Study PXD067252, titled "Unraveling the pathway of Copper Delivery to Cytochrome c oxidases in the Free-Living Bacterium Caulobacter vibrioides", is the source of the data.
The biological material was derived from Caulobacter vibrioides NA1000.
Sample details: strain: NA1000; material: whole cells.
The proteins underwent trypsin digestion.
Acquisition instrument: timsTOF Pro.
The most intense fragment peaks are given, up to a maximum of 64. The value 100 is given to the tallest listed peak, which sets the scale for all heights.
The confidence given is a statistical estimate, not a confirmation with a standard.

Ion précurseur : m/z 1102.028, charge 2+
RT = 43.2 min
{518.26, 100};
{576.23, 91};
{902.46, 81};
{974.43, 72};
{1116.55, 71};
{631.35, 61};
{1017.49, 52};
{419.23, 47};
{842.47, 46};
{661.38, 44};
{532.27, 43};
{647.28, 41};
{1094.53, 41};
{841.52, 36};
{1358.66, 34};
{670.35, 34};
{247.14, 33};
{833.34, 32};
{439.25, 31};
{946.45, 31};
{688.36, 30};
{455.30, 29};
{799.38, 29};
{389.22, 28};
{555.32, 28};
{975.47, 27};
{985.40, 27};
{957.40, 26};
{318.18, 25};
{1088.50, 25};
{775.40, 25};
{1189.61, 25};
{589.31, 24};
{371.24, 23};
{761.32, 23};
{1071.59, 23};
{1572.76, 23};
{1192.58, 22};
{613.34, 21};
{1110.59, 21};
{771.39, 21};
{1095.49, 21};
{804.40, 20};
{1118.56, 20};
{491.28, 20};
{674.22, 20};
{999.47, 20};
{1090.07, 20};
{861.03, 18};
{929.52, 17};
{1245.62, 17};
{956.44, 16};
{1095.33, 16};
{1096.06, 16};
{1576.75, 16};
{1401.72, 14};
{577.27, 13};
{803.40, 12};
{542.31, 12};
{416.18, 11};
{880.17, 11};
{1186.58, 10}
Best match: AVFAEIGDVDVLVNNAGNDDR - fairly high
Modifications: none
Theoretical neutral mass: 2202.0553 Da
Intensity explained: 46%
Cleavages seen: 13 of 20
Species: Caulobacter vibrioides
Neutral mass: 2202.041 Da
Residues the ladder does not order: A1-F3, V13-N14, G17-R21
Peak labels: 576.23 y5, 647.28 y6, 761.32 y7, 974.43 y9, 1186.58 y11, 318.18 b3, 389.22 b4, 518.26 b5, 631.35 b6, 688.36 b7, 803.40 b8, 902.46 b9, 1017.49 b10, 1116.55 b11, 956.44 y9-H2O, 957.40 y9-NH3, 613.34 b6-H2O, 670.35 b7-H2O, 999.47 b10-H2O, 775.40 a8, 247.14 internal VF